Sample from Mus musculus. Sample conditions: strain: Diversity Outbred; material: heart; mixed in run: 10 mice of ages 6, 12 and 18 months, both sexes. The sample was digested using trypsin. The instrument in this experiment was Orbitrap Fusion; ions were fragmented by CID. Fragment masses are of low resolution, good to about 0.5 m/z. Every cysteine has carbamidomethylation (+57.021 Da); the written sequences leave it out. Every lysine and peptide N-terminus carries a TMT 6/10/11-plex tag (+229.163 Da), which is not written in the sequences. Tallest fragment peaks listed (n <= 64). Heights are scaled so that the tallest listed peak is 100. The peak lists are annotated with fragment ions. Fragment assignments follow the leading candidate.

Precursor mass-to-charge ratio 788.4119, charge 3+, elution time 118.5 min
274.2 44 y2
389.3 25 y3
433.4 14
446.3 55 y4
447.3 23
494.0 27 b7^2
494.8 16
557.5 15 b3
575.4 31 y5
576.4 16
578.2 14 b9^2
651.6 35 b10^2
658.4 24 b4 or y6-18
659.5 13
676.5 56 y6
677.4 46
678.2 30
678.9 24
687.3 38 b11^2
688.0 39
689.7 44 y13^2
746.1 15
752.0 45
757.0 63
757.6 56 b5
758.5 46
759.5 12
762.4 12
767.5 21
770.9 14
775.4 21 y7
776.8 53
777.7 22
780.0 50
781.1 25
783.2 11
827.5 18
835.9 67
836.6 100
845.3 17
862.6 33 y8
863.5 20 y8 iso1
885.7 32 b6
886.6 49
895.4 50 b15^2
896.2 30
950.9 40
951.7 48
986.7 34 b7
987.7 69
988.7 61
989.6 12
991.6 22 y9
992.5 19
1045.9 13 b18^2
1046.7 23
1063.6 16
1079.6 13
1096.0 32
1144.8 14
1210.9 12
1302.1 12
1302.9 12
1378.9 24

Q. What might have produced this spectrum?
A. {"DVITVQTPAFAESVTEGDVR": "99%"}

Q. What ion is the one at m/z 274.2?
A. Ion: y2. m/z: 274.2. Corresponds to the last 2 residues (VR), charge 1+.

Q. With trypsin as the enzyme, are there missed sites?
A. There are none.

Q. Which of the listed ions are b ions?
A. b3, b5, b6, b7, b9, b10, b11, b15 and b18.